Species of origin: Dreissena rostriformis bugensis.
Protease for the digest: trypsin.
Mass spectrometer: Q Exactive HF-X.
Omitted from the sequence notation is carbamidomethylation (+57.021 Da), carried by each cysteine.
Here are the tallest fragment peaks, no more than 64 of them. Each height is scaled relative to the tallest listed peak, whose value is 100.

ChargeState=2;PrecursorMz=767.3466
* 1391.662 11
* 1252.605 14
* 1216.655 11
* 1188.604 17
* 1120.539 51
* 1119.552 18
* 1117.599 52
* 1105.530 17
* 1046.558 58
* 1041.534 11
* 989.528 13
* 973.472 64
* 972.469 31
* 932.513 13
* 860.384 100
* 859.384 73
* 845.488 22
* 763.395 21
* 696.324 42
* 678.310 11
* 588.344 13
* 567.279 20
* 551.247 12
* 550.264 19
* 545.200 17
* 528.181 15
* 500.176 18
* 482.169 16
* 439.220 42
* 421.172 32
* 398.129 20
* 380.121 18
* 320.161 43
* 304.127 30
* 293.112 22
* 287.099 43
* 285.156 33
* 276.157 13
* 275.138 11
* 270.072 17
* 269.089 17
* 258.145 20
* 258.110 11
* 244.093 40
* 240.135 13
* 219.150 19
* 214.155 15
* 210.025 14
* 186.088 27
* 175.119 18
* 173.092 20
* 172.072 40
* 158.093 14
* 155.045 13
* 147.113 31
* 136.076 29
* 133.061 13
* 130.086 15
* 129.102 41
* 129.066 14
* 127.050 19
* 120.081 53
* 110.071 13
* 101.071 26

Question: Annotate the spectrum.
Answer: 101.071 = imm(Q); 120.081 = imm(F); 129.102 = y1-H2O; 130.086 = y1-NH3; 136.076 = imm(Y); 147.113 = y1; 155.045 = b2-NH3; 172.072 = b2; 258.145 = y2-H2O; 269.089 = b3-H2O; 270.072 = b3-NH3; 276.157 = y2; 287.099 = b3; 398.129 = b4-NH3; 421.172 = YEQ internal; 439.220 = y3; 545.200 = b5-NH3; 567.279 = y4; 678.310 = y5-H2O; 696.324 = y5; 859.384 = y6; 972.469 = y7

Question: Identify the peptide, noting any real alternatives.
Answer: GNDQFIYEQYEK
Estimated confidence: confident
Not ruled out: -

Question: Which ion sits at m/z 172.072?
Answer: m/z 172.072, ion b2, the first 2 residues (GN), charge 1+.